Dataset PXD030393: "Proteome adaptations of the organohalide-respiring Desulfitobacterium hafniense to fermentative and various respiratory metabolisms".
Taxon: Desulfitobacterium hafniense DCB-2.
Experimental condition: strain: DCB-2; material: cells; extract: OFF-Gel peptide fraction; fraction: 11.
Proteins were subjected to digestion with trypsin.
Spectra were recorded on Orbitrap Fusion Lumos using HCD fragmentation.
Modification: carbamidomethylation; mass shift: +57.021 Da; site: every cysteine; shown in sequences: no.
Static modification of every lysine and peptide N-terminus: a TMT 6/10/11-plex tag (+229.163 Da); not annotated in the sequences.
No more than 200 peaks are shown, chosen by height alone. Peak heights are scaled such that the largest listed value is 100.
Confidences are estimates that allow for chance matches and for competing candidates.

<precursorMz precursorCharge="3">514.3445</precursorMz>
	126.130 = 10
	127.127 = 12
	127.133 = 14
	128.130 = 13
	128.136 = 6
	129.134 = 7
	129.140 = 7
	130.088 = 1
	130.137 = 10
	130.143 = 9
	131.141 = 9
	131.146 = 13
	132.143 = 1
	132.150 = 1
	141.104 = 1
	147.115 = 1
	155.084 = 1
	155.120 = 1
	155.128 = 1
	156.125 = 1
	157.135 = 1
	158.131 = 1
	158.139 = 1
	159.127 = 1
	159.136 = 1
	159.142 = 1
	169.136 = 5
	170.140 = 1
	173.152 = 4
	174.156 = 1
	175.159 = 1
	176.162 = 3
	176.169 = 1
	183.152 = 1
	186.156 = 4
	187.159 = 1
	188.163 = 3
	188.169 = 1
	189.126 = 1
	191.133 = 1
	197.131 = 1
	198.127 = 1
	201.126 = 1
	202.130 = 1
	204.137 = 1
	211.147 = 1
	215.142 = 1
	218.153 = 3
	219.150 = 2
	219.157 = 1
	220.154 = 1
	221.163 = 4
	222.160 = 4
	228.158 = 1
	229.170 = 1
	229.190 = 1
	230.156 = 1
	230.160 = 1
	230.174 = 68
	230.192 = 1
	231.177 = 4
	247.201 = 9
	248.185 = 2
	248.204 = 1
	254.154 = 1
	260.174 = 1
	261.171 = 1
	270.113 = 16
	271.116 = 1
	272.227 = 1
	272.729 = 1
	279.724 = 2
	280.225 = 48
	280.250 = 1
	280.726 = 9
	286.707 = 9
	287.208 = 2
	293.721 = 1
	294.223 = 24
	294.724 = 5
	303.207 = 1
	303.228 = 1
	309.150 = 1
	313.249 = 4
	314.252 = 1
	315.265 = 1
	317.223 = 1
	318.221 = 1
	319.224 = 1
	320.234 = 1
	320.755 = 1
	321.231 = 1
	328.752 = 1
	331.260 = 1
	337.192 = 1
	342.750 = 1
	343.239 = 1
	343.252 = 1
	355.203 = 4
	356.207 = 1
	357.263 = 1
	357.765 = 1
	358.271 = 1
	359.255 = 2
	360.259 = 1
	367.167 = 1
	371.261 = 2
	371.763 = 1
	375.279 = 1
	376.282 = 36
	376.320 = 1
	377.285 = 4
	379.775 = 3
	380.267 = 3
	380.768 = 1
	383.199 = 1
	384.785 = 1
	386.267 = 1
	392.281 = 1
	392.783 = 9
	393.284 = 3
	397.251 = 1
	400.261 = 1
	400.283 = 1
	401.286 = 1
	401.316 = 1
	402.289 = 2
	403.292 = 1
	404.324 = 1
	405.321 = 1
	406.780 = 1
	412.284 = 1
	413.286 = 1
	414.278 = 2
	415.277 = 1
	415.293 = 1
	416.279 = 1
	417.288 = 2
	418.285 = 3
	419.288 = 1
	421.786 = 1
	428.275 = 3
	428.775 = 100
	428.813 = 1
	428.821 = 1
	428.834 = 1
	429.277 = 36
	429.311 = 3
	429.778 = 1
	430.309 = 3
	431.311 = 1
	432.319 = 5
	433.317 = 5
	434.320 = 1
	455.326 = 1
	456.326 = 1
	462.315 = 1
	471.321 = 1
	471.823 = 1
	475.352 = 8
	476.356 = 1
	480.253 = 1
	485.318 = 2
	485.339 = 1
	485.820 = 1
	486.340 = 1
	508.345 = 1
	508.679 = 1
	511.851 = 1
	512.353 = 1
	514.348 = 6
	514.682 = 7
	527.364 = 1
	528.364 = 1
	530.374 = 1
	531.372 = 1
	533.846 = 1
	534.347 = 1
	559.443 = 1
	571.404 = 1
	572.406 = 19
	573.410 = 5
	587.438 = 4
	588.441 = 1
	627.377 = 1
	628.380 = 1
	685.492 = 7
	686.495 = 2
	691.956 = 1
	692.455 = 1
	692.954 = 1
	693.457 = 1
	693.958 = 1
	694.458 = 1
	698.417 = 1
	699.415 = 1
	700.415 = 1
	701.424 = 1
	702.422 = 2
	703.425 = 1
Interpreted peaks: 376.28 y1+ +K, 475.35 y2+ +V, 572.41 y3+ +P, 286.71 y3++, 685.49 y4+ +I, 587.44 b1+ +K, 294.22 b1++, 342.75 b2++ +P, 371.26 b3++ +G, 428.78 b4++ +D, 485.32 b5++ +I, 533.85 b6++ +P, 358.27 y1-H2O+, 359.26 y1-NH3+, 559.44 a1+, 508.35 prec-H2O+++, 514.35 prec+++, 155.08 internal-PG, 169.14 internal-PV-CO, 183.15 internal-IP-CO, 197.13 internal-PV, 211.15 internal-IP, 270.11 internal-PGD, 383.20 internal-PGDI, 480.25 internal-PGDIP, 230.17 cleaved tag, 126.13 reporter ion, 127.13 reporter ion, 127.13 reporter ion, 128.13 reporter ion, 128.14 reporter ion, 129.13 reporter ion, 129.14 reporter ion, 130.14 reporter ion, 130.14 reporter ion, 131.14 reporter ion, 131.15 reporter ion, 132.14 reporter ion iso1, 132.15 reporter ion iso1, 170.14 internal-PV-CO iso1, 231.18 cleaved tag iso1, 271.12 internal-PGD iso1, 287.21 y3++ iso1, 294.72 b1++ iso1, 343.25 b2++ iso1, 360.26 y1-NH3+ iso1, 371.76 b3++ iso1, 377.29 y1+ iso1, 476.36 y2+ iso1, 485.82 b5++ iso1, 508.68 prec-H2O+++ iso1, 514.68 prec+++ iso1, 534.35 b6++ iso1, 573.41 y3+ iso1, 588.44 b1+ iso1, 686.50 y4+ iso1
Possible peptides: {"KPGDIPVK": "98%"}
Modified residues: only the fixed ones; Calculated mass: 1539.9957 Da; Mass error: +10.4 ppm; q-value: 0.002; Taxon: Desulfitobacterium hafniense; Neutral mass: 1540.012 Da